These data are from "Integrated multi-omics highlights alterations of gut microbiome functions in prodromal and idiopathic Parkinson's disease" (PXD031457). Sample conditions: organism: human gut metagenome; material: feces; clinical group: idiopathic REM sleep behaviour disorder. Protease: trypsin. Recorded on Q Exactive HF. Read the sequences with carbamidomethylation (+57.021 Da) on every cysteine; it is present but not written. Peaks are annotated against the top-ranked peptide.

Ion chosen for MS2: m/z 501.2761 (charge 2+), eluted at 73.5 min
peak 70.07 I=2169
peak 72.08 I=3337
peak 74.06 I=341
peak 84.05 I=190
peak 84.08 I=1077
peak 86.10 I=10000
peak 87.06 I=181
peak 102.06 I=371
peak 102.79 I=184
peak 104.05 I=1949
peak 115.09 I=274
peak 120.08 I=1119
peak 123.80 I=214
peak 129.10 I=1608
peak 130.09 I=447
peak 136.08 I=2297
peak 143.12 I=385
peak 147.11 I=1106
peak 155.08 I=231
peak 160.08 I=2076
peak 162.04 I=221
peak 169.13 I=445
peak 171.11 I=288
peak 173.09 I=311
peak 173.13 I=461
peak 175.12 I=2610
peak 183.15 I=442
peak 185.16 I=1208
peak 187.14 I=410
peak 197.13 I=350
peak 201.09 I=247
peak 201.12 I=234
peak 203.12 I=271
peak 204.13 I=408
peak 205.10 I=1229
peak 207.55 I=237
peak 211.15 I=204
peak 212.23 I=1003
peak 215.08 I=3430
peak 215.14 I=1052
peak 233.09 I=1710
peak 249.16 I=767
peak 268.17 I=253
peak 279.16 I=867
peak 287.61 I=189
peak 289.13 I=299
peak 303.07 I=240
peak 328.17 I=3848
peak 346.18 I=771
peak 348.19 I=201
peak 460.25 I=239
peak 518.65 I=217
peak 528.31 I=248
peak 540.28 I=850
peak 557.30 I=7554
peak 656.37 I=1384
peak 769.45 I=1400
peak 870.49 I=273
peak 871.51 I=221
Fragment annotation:
175.12 → y1
460.25 → y4
557.30 → y5
279.16 → y5++
656.37 → y6
769.45 → y7
870.49 → y8
233.09 → b2
346.18 → b3
540.28 → y5-NH3
215.08 → b2-H2O
328.17 → b3-H2O
205.10 → a2
169.13 → int(VP-CO)
183.15 → int(PL-CO)
187.14 → int(TL-CO)
197.13 → int(VP)
211.15 → int(PL)
215.14 → int(TL)
268.17 → int(PLG)
70.07 → immonium P
72.08 → immonium V
74.06 → immonium T
86.10 → immonium L/I
104.05 → immonium M
Possible peptides:
1. MTLVPLGDR (0.99)
Molecular formula: C43H76N12O13S | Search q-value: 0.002 | Observed mass: 1000.538 Da